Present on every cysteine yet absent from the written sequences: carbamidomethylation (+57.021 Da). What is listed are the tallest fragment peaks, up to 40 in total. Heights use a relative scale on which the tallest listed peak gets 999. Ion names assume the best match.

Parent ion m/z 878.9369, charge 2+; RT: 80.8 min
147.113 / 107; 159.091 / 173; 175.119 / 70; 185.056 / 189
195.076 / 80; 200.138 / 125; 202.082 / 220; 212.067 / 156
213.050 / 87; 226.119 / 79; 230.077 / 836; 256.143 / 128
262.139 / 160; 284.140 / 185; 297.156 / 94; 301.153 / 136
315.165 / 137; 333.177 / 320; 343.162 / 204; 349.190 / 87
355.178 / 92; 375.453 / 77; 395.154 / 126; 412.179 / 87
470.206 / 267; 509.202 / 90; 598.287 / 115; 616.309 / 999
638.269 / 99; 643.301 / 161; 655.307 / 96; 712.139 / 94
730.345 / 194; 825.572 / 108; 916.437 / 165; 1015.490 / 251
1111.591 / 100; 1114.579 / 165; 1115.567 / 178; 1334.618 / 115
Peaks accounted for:
- 147.113: y1
- 159.091: imm(W)
- 202.082: a2
- 212.067: b2-18
- 213.050: b2-17
- 230.077: b2
- 256.143: internal PW-28
- 262.139: y2
- 284.140: internal PW
- 315.165: a3
- 333.177: y3
- 343.162: b3
- 355.178: internal PWA
- 412.179: b4-18
- 470.206: internal PWAD
- 616.309: y5
- 643.301: b6
- 730.345: y6
- 916.437: y7
- 1015.490: y8
- 1114.579: y9
Ranked matches:
1. DNLSNVVVWNPWADK (99%)
Modified residues: none
Molecular formula: C80H117N21O24
Calculated mass: 1755.8580 Da
Share of listed intensity explained: 71%
Bonds covered: 10 of 14
Taxon: Madurella mycetomatis

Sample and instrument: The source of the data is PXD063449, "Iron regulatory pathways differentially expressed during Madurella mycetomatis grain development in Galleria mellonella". Species sampled: Madurella mycetomatis. Sample details: strain: MM55; material: mycelia; treatment: iron limitation; time: 7 days; medium: iron-deplete yeast nitrogen base with glucose and glutamine, pH 6.5; extract: SDS lysate, FASP tryptic digest. Digestion: trypsin. For these measurements the instrument was Q Exactive and fragmentation was done by HCD.